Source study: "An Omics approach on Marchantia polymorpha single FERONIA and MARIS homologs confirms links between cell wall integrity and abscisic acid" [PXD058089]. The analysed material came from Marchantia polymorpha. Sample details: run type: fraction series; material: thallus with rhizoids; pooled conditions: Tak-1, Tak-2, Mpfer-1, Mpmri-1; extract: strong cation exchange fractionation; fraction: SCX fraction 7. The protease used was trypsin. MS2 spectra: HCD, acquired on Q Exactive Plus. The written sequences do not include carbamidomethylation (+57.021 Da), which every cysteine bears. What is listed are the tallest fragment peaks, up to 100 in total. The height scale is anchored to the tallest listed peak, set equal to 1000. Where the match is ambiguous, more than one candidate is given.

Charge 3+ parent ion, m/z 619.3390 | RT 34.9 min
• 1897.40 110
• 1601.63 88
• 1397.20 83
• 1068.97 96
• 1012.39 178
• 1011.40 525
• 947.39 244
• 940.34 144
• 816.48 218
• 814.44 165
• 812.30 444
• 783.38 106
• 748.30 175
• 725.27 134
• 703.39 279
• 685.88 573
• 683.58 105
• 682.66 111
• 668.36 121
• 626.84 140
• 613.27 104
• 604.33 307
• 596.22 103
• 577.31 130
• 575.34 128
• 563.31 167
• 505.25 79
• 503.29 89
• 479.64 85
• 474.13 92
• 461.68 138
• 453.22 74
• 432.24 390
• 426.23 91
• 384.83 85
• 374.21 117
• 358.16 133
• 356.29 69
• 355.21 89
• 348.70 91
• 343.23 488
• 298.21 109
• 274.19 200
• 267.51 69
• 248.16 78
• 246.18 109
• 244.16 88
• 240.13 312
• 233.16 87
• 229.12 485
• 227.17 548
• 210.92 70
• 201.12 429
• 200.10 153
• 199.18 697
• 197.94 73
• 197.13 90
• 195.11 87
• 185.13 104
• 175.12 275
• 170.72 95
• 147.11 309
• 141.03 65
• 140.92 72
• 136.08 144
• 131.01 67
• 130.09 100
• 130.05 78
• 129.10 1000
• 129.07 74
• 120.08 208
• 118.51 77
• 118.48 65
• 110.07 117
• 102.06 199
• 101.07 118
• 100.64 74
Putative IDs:
- VEEKPAEKELVTAPSTK (99%)
PTMs: none | Chemical formula: C81H138N20O29 | Calculated mass: 1854.9939 Da | Mass error: +0.7 ppm | Intensity explained: 38%
Annotated peaks: immonium E at 102.06, y1-H2O at 129.10, y1-NH3 at 130.09, y1 at 147.11, a2 at 201.12, b2 at 229.12, y2 at 248.16, b3 at 358.16, internal EKPA at 426.23, y4 at 432.24, y5 at 503.29, b10(2+) at 577.31, y6 at 604.33, b11(2+) at 626.84, b12-H2O(2+) at 668.36, y13(2+) at 685.88, y7 at 703.39, b7 at 783.38, y15(2+) at 814.44, y8 at 816.48